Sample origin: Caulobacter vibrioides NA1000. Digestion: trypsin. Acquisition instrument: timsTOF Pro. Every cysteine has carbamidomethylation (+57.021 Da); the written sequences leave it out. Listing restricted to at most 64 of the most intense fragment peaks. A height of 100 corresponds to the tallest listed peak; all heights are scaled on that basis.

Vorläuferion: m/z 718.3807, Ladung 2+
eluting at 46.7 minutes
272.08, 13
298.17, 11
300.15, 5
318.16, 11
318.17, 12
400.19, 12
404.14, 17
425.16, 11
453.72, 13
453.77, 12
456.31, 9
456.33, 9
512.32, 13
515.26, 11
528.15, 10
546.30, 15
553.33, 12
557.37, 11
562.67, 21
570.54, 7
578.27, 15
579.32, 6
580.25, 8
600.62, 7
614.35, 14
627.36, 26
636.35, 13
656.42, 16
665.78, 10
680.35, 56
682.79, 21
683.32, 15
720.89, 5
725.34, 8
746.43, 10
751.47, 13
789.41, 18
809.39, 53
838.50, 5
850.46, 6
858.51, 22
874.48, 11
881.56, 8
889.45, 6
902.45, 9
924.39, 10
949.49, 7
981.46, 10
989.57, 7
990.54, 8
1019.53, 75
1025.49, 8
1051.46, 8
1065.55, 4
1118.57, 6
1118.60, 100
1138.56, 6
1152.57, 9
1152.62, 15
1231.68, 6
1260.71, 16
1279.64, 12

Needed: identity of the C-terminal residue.
Glutamate, symbol E.

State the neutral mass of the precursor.
From (m/z − 1.00728) × 2 we get 1434.747 Da.

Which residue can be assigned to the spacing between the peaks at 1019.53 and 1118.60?
The residue matching the gap of 99.07 is valine (V), residue mass 99.07.

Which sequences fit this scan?
  RYFNVEPLVIGE - 99%

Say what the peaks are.
300.15  y3-H2O
318.17  y3
453.72  b7(2+)
512.32  y5-H2O
627.36  y6
636.35  b11-NH3(2+)
680.35  b5
809.39  b6
1019.53  b8
1118.60  b9
1231.68  b10
1279.64  y11

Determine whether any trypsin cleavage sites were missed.
The count is 1, after R1.

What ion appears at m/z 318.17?
m/z 318.17 represents y3, namely the last 3 residues (IGE), charge 1+.

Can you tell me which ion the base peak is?
You are looking at b9 at m/z 1118.60, which corresponds to the first 9 residues (RYFNVEPLV), charge 1+.

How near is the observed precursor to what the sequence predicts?
The deviation from the calculated m/z of 718.3826 is -2.7 ppm.